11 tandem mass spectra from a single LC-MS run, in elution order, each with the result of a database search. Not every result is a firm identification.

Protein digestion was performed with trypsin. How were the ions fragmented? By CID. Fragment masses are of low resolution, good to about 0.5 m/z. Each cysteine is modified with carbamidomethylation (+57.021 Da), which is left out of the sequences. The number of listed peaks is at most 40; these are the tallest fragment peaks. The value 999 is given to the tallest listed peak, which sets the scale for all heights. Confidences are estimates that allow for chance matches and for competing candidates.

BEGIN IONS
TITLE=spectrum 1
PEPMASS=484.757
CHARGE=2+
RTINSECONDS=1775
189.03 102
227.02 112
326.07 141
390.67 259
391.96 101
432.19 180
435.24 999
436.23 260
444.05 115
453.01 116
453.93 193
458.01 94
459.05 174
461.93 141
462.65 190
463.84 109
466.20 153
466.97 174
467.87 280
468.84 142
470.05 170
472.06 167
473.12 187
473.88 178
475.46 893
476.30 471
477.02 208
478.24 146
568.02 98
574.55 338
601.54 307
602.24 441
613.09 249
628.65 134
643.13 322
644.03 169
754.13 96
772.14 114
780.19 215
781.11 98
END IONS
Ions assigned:
189.03  b2
475.46  prec-H2O²⁺
Putative peptide: TSFQLTGSK
Reliability: long shot
Runners-up: VPEPELER, long shot
The evidence is split between these peptides.

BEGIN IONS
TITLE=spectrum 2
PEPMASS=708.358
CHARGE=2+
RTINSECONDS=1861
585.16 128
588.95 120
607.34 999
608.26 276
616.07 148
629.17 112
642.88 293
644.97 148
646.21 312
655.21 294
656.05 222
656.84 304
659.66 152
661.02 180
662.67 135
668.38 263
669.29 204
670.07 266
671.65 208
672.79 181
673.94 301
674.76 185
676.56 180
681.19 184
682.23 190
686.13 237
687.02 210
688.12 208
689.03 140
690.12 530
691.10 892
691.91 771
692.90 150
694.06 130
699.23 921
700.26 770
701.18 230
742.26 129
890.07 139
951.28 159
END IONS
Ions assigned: none
Putative peptide: no reliable match

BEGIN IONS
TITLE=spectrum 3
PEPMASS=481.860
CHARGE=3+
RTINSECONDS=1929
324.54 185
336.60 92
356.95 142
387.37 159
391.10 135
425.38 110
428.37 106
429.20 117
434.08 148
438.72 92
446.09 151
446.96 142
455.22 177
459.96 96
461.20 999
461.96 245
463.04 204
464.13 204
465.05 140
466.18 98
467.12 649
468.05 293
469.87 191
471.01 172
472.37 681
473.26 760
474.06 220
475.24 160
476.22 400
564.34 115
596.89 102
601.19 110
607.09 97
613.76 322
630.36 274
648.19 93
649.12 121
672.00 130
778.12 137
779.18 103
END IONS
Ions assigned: none
Putative peptide: unidentified

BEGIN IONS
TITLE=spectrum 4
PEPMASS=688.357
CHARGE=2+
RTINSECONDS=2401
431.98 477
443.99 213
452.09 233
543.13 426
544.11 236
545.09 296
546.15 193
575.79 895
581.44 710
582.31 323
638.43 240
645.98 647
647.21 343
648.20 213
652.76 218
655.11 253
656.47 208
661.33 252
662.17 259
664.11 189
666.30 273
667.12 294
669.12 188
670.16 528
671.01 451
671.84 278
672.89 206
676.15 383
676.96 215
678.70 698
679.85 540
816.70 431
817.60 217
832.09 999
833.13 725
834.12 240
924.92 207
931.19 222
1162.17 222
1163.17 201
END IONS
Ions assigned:
431.98  y3
545.09  y4
645.98  y5
832.09  y7
931.19  y8
581.44  y10²⁺
443.99  b4
543.13  b5
678.70  prec-H2O²⁺
Putative peptide: VIACVGETLEQR via the M+1 peak
Reliability: very likely
PTMs: only the fixed ones
Elemental formula: C57H99N17O20S
Intensity explained: 33%

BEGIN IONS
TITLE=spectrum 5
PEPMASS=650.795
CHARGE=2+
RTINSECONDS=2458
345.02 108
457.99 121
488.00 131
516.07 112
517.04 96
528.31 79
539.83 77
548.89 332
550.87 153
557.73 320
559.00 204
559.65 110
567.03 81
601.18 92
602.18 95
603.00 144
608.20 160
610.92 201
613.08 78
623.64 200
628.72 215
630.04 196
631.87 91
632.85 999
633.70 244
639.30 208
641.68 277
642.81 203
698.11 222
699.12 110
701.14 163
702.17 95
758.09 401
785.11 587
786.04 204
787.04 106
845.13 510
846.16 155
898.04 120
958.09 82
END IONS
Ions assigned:
610.92  y4
698.11  y5
785.11  y6
898.04  y7
557.73  y9²⁺
601.18  y10²⁺
516.07  b5
603.00  b6
641.68  prec-H2O²⁺
699.12  y5 iso1
786.04  y6 iso1
Putative peptide: VSTDLSSCFER
Reliability: very likely
PTMs: only the fixed ones
Elemental formula: C53H85N15O21S
Intensity explained: 30%

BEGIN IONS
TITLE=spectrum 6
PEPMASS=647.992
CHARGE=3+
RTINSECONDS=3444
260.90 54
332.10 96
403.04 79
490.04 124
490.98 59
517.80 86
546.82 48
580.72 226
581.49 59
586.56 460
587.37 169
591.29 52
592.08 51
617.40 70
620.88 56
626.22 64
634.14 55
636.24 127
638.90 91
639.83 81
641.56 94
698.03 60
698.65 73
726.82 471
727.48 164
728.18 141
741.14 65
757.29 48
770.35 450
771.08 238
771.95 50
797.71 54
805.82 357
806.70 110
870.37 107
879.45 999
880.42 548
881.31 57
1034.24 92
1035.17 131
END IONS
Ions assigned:
726.82  y13²⁺
770.35  y14²⁺
879.45  y16²⁺
403.04  b4
490.04  b5
634.14  b7
741.14  b14²⁺
870.37  y16-H2O²⁺
332.10  y3 or b3
586.56  y16³⁺ or b12-H2O²⁺
805.82  y15²⁺ or b15²⁺
Putative peptide: AIFASGSPFDPVEYEGKK
Reliability: very likely
PTMs: none
Elemental formula: C90H132N20O28
Intensity explained: 51%

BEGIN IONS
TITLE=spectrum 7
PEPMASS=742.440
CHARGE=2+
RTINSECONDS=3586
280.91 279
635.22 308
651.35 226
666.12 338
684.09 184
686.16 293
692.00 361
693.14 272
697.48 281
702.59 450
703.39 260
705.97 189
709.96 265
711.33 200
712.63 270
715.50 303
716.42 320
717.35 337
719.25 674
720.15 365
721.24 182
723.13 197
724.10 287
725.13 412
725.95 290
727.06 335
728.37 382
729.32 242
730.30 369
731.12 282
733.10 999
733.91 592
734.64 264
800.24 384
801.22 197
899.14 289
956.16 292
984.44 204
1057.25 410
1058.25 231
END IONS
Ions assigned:
800.24  y8
899.14  y9
1057.25  y11
635.22  y13²⁺
684.09  b7
666.12  b7-H2O
733.10  prec-H2O²⁺
801.22  y8 iso1
1058.25  y11 iso1
Putative peptide: LTVIGTVDPVGVVSK
Reliability: long shot

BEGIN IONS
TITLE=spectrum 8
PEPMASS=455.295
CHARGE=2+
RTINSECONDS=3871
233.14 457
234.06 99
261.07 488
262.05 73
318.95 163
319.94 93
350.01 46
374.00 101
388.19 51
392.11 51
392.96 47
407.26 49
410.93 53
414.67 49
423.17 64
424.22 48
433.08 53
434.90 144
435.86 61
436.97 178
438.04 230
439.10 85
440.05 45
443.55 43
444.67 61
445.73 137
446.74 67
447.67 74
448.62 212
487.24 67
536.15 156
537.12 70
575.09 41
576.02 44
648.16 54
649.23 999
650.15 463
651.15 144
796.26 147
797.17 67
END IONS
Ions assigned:
423.17  y3
536.15  y4
649.23  y5
796.26  y6
261.07  b2
374.00  b3
487.24  b4
233.14  a2
537.12  y4 iso1
797.17  y6 iso1
Putative peptide: IFLIYIK
Reliability: likely

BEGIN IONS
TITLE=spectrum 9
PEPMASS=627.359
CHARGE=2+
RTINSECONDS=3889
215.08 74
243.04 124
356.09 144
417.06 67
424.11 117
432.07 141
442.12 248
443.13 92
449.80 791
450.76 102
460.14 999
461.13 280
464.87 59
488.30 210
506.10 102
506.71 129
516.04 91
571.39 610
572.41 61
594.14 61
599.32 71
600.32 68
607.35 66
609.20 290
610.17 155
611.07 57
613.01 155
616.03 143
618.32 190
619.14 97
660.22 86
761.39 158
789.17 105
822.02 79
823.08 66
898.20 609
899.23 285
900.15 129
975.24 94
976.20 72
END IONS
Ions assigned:
417.06  y3
516.04  y4
898.20  y8
449.80  y8²⁺
243.04  b2
356.09  b3
607.35  b6-H2O
215.08  a2
618.32  prec-H2O²⁺
899.23  y8 iso1
Putative peptide: ELLPGDIVELR
Reliability: toss-up

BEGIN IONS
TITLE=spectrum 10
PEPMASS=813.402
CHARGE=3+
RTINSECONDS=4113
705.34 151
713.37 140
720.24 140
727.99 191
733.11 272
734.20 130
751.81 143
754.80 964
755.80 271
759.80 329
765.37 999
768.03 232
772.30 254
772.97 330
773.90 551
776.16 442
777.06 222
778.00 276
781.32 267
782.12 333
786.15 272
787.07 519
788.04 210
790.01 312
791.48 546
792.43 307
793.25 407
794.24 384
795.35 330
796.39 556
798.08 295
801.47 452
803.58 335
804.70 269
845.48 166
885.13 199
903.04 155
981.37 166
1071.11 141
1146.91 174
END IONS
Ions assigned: none
Putative peptide: no confident match

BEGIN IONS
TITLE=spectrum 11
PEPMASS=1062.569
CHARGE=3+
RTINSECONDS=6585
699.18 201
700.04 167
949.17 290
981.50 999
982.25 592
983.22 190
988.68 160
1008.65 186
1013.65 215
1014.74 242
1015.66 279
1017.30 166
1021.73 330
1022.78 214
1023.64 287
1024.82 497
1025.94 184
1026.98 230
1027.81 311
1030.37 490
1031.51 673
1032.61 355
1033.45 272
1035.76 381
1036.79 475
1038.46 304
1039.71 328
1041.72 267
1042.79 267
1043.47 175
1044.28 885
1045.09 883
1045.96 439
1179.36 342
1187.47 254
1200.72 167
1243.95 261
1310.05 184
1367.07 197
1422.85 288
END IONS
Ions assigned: none
Putative peptide: no reliable match